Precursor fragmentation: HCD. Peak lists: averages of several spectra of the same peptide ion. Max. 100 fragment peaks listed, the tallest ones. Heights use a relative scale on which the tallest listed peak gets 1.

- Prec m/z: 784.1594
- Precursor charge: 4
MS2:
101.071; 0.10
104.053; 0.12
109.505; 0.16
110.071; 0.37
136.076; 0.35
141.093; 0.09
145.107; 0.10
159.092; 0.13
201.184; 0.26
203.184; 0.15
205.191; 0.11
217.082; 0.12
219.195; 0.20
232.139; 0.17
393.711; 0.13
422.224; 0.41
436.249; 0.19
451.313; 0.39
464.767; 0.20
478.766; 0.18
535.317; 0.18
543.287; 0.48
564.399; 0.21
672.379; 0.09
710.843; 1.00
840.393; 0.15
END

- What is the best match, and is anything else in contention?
  [iTRAQ8plex]-MVHNGIEYGDMQLISEAYDVLK[iTRAQ8plex], probable, 95%

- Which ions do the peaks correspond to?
  710.843,b10++
543.287,b7++
422.224,b5++
451.313,y1+
110.071,Imm-H
136.076,Imm-Y
564.399,y2+
436.249,b1+
478.766,b6++
535.317,b2+
840.393,b12++
393.711,b4++
217.082,SE internal
104.053,Imm-M
101.071,Imm-Q
672.379,b3+

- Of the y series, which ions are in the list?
  y1 and y2.

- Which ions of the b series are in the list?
  b1, b2, b3, b4, b5, b6, b7, b10 and b12.